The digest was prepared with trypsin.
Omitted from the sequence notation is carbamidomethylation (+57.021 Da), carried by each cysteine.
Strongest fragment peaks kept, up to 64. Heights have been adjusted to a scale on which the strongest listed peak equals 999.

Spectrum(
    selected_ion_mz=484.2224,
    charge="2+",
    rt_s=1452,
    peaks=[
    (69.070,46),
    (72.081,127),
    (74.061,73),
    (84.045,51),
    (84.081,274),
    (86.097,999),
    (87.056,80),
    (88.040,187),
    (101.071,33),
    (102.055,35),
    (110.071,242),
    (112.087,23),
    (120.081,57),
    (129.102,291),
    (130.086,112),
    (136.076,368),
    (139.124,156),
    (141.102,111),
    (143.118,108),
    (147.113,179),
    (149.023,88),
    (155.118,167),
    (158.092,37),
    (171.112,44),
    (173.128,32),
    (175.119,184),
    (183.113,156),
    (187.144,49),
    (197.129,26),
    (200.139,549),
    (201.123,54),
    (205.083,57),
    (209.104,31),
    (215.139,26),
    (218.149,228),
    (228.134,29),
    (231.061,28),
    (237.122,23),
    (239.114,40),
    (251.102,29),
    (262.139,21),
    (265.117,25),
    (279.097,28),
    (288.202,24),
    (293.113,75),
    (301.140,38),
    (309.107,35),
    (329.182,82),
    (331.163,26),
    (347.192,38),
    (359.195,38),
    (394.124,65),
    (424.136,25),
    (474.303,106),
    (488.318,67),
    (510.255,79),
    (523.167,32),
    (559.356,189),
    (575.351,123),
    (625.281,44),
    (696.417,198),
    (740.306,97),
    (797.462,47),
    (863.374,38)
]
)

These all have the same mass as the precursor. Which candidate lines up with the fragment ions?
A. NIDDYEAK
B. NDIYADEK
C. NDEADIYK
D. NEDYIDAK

Pick A, NIDDYEAK. Matches among the b and y ions: 7 for A, 2 for B, 1 for C and 2 for D.

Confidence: high
Fragment ions: y1 = 147.113; y2 = 218.149; y3 = 347.192; y4 = 510.255; y5 = 625.281; y6 = 740.306; b2 = 228.134; y1-H2O = 129.102; y1-NH3 = 130.086; y2-NH3 = 201.123; y3-H2O = 329.182; a1 = 87.056; a2 = 200.139; int. DD = 231.061; int. DY-CO = 251.102; int. YE-CO = 265.117; int. DY = 279.097; int. YE = 293.113; int. DDY = 394.124; int. DDYE = 523.167; Imm-E-H2O = 84.045; Imm-K-NH3 = 84.081; Imm-L/I = 86.097; Imm-D = 88.040; Imm-E = 102.055; Imm-Y = 136.076